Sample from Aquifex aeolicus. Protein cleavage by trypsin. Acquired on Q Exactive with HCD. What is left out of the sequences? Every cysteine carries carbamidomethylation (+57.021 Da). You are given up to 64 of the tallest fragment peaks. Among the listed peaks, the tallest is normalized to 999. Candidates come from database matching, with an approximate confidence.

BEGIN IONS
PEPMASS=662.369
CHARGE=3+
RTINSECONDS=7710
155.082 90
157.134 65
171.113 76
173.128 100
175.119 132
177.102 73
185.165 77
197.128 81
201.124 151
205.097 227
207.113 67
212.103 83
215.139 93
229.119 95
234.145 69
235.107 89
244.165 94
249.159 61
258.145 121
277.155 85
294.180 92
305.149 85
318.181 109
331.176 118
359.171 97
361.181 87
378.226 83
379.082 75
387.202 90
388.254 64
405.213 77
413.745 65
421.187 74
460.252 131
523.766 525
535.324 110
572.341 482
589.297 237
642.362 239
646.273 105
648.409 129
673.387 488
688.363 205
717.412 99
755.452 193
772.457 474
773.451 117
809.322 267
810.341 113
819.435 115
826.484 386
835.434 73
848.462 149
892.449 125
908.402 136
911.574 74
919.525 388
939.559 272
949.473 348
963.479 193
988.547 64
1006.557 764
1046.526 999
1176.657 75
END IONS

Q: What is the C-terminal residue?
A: Arginine, written R.

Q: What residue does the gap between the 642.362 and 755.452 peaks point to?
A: Spacing 113.090 -> leucine or isoleucine (L/I), residue mass 113.084.

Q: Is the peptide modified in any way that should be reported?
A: The answer is no.

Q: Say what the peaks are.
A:
175.119  y1
361.181  y3
460.252  y4
589.297  y5
688.363  y6
835.434  y7
892.449  y8
949.473  y9
1046.526  y10
523.766  y10++
642.362  b6
755.452  b7
378.226  b7++
826.484  b8
413.745  b8++
939.559  b9
911.574  a9
212.103  PGG internal
294.180  PPV internal
359.171  PGGF internal
535.324  PPVGLA internal

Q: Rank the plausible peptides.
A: KYPPVGLALPGGFVEVGER (very high, 99%)

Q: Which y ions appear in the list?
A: y1, y3, y4, y5, y6, y7, y8, y9 and y10.

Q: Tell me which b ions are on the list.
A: b6, b7, b8 and b9.

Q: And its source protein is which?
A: 8-OXO-dGTPase domain (MutT domain) (mutT, O67435), residues 33 to 51.

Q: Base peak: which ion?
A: The signal at m/z 1046.526 is annotated y10: the last 10 residues (PGGFVEVGER), charge 1+.